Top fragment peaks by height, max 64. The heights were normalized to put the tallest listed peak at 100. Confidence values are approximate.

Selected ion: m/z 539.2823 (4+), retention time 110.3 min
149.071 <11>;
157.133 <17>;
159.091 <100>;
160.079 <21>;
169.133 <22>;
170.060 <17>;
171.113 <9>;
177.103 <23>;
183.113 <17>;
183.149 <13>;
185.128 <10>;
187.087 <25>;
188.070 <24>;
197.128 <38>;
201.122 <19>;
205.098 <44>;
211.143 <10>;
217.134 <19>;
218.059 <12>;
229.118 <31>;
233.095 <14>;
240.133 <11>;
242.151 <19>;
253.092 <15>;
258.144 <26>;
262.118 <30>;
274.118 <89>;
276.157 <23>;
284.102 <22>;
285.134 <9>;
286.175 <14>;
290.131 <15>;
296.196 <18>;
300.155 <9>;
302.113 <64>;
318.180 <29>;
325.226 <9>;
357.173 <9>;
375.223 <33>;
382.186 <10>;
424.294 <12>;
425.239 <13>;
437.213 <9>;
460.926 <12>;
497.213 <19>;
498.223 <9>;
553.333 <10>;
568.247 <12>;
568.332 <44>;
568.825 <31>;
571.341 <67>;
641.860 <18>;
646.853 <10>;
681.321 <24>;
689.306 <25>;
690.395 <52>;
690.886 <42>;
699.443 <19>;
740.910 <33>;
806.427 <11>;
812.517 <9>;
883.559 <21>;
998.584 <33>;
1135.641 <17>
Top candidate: GALDWMTPFHDAIKPVVEK [0.99]
Mass error: +1.0 ppm
Backbone bonds with an ion: 14 of 18
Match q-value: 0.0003
Neutral mass: 2153.100 Da
Stretches of unproven order: G1-L3, P15-V16, E18-K19
Fragment ions: 159.091: Imm-W | 571.341: y5 | 690.395: y12^2 | 568.332: y10^2 | 375.223: y3 | 998.584: y9 | 740.910: y13^2 | 258.144: y2-H2O | 276.157: y2 | 883.559: y8 | 497.213: PFHD internal | 699.443: y6 | 242.151: b3 | 296.196: PVV internal | 641.860: y11^2 | 1135.641: y10 | 286.175: y5^2 | 425.239: PVVE internal | 568.247: PFHDA internal | 424.294: KPVV internal | 806.427: y14^2 | 382.186: PFH internal | 553.333: y5-H2O | 812.517: y7 | 357.173: b4 | 437.213: HDAI internal | 300.155: ALD internal

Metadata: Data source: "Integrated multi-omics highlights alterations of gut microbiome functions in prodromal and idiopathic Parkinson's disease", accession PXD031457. Sample conditions: organism: human gut metagenome; material: feces. Enzyme used for proteolysis: trypsin. The instrument in this experiment was Q Exactive HF.